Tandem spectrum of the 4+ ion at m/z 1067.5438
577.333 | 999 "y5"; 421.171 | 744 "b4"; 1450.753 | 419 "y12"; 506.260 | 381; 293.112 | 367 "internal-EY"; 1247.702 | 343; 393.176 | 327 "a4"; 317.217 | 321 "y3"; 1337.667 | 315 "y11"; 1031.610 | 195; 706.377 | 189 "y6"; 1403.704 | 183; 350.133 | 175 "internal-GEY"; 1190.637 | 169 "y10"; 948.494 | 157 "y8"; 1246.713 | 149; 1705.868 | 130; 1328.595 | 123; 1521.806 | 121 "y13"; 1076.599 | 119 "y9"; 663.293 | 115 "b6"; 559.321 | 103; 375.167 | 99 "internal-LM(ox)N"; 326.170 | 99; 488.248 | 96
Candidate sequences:
#1 AGEYIEASYMNLQRPYTVAIAGYALALM(ox)NKLEEPYLGK: 85%
#2 AGEYIEASYM(ox)NLQRPYTVAIAGYALALMNKLEEPYLGK: 5%
Elemental formula: C194H300N46O58S2
Error: +1.9 ppm
Bond coverage: 11 of 37
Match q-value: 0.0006
Neutral mass: 4266.146 Da
Order not shown by the fragments: A1-Y4, I5-E6, A7-L25, L31-E32, P34-Y35, L36-K38

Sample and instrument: enzyme=trypsin. Data acquired on Q Exactive Plus.